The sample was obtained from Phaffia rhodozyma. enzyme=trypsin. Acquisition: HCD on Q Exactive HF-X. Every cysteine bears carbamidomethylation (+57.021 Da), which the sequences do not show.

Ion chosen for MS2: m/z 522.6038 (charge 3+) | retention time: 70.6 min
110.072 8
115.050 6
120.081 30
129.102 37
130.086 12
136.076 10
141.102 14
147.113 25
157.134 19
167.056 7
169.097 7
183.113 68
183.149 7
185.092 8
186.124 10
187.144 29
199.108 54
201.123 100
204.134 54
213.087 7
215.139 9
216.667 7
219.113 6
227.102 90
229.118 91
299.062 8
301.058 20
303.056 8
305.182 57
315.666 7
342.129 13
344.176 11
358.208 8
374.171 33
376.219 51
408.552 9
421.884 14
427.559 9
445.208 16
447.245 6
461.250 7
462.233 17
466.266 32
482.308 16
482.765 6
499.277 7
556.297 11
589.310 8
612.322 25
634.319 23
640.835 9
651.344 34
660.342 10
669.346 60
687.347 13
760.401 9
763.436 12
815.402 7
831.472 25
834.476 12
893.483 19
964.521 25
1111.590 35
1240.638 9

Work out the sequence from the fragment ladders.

Precursor: m/z 522.6038; charge: 3+; neutral mass: 1564.790 Da.

Beginning at water plus a proton (19.018), read the y ions from the C-terminus:
y1 147.113: +128.095 = K
y2 204.134: +57.021 = G
y3 305.182: +101.048 = T
y4 376.219: +71.037 = A
y6 651.344: +275.125 = a gap that could be F + Q, or K + M(+15.99)
y? 893.483: +242.139 = a gap that could be E + L/I, or K + N
y? 964.521: +71.038 = A
y? 1111.590: +147.069 = F
y? 1240.638: +129.048 = E
Going from the last y ion to the whole peptide (MH+): 325.16 = an unresolved gap

From these steps alone: <gap 325.16>EFA<gap 242.139><gap 275.125>ATGK.

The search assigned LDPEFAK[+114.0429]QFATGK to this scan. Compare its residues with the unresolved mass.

LDP accounts for the 325.16 gap (calc. 325.164).
K[+114.0429] accounts for the 242.139 gap (calc. 242.138).
QF accounts for the 275.125 gap (calc. 275.127).
The whole peptide comes to 1564.789 Da, against 1564.790 measured.

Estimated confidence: very strong, 99%
What each peak is:
imm F	120.08
y1-H2O	129.10
y1-NH3	130.09
y1	147.11
int(DP-CO)	185.09
y2-H2O	186.12
int(PE-CO)	199.11
a2	201.12
y2	204.13
int(DP)	213.09
int(FA)	219.11
int(PE)	227.10
b2	229.12
y3	305.18
int(DPE)	342.13
y4-H2O	358.21
int(PEF)	374.17
y4	376.22
int(PEFA)	445.21
y7++	447.25
int(FAK[+114.0429])	461.25
y8++	482.77
y9++	556.30
int(FAK[+114.0429]Q)	589.31
y6-NH3	634.32
y6	651.34
y11-H2O++	660.34
y11++	669.35
int(PEFAK[+114.0429])	687.35
int(PEFAK[+114.0429]Q)	815.40
y7	893.48
y8	964.52
y9	1111.59
y10	1240.64